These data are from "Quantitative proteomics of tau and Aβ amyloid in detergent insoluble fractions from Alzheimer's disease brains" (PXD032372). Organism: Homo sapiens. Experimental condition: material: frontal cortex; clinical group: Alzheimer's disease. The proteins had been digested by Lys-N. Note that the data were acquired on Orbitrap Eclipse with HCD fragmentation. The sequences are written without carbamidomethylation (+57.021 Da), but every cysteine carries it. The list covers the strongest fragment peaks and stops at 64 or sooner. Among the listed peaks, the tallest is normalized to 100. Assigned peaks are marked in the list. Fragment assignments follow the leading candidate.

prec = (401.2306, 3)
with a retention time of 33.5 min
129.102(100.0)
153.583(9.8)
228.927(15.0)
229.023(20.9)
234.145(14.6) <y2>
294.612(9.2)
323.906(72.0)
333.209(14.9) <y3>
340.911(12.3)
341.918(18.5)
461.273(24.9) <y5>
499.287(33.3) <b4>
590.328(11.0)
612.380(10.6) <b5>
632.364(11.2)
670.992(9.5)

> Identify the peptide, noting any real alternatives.
KLQELEGAVKS (high)

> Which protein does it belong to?
Myosin-10 (MYH10, P35580), residues 1800 to 1810.

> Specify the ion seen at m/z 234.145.
It is y2 at m/z 234.145: the last 2 residues (KS), charge 1+.

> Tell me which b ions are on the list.
b4 and b5.